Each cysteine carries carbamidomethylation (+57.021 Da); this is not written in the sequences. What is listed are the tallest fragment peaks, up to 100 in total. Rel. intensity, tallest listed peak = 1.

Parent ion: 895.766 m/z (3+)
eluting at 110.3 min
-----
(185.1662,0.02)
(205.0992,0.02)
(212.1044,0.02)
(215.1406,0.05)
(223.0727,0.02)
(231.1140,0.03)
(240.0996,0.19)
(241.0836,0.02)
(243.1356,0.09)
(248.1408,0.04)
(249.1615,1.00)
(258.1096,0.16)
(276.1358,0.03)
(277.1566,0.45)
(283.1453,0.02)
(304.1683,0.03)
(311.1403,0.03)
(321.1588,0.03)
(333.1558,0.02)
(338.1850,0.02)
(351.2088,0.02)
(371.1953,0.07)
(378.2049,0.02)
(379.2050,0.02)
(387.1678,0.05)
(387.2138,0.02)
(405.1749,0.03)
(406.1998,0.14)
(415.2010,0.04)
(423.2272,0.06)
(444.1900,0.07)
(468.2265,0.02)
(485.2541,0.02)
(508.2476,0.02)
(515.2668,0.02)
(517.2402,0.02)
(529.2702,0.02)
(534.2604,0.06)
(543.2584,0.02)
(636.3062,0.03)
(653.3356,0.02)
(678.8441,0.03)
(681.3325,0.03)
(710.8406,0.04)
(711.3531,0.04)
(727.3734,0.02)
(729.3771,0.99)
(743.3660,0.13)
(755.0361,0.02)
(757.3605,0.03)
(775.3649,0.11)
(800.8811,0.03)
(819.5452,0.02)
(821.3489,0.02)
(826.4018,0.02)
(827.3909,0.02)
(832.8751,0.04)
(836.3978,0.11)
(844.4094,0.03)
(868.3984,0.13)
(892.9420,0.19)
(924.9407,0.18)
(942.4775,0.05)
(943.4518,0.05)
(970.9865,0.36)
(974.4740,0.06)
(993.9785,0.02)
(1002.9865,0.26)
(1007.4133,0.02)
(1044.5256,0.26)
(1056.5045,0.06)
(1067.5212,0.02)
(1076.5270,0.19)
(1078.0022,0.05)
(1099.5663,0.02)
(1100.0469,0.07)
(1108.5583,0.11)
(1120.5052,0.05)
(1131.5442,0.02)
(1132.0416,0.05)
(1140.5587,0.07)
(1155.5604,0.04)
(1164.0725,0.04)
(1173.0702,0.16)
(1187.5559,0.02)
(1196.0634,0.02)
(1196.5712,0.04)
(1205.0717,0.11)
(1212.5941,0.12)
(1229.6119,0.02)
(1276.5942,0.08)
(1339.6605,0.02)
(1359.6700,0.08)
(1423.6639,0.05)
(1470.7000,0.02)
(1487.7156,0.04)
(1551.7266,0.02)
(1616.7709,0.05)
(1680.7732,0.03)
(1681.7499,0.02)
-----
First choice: YLEQFGVIADEATTM(+15.99)RDPFFYR - 99%
Mods: oxidation on M15
Molecular formula: C123H177N29O37S
Explained intensity: 79%
Order taken from the database: Y1-L2, A12-R16, P18-F19, Y21-R22
Labelled peaks: y2 +YR 338.19 | y3 +F 485.25 | y5 +PF 729.38 | y6 +D 844.41 | y11^2+ 710.84 | y12^2+ +E 775.36 | y13^2+ +D 832.88 | y14^2+ +A 868.40 | y15^2+ +I 924.94 | y16^2+ +V 974.47 | y17^2+ +G 1002.99 | y18^2+ +F 1076.53 | y19^2+ +Q 1140.56 | y20^2+ +E 1205.07 | b2 +YL 277.16 | b3 +E 406.20 | b4 +Q 534.26 | b5 +F 681.33 | y2-17 321.16 | y3-17 468.23 | y6-18 826.40 | y11-64^2+ 678.84 | y12-64^2+ 743.37 | y13-64^2+ 800.88 | y14-64^2+ 836.40 | y15-64^2+ 892.94 | y16-64^2+ 942.48 | y17-64^2+ 970.99 | y17-18^2+ 993.98 | y18-64^2+ 1044.53 | y18-18^2+ 1067.52 | y19-64^2+ 1108.56 | y19-18^2+ 1131.54 | y19-17^2+ 1132.04 | y20-64^2+ 1173.07 | y20-18^2+ 1196.06 | a2 249.16 | a3 378.20 | a5 653.34 | int. FG 205.10 | int. LE-28 215.14 | int. EQ-18 240.10 | int. LE 243.14 | int. QF-28 248.14 | int. EQ 258.11 | int. QF 276.14 | int. FY-28 283.15 | int. FGV 304.17 | int. FY 311.14 | int. QFG 333.16 | int. LEQ 371.20 | y20-18^2+ isotope 1196.57

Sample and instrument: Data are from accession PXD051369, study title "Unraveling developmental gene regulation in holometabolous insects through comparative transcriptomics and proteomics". Derived from Bombyx mori. Conditions of this sample: material: whole animal; time: egg, freshly laid (white); stage: egg. The digesting enzyme was trypsin. MS2 spectra: HCD, acquired on Orbitrap Exploris 480.